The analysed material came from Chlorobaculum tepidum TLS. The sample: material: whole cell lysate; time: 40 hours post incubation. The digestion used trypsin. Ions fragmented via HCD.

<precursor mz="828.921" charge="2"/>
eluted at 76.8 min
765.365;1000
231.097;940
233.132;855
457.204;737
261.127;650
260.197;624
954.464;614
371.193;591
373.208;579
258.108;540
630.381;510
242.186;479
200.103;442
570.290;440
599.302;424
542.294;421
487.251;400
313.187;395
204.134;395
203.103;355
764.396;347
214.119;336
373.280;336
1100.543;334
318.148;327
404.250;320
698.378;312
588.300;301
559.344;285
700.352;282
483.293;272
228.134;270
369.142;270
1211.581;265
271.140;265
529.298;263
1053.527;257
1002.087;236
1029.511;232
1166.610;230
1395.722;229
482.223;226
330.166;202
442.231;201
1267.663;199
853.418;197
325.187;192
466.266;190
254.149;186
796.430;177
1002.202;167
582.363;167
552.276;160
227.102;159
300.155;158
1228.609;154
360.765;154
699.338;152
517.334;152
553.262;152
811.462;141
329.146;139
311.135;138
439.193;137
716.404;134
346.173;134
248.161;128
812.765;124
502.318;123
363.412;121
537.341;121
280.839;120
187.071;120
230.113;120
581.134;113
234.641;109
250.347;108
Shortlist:
- TEVVQATVETPEPEK (very strong)
Share of listed intensity explained: 17% | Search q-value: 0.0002 | Species: Chlorobaculum tepidum
Peaks accounted for: 373.208 [y3 +PEK], 599.302 [y5 +PE], 700.352 [y6 +T], 1029.511 [y9 +TVE], 1100.543 [y10 +A], 1228.609 [y11 +Q], 231.097 [b2 +TE], 330.166 [b3 +V], 1211.581 [y11-NH3], 203.103 [a2]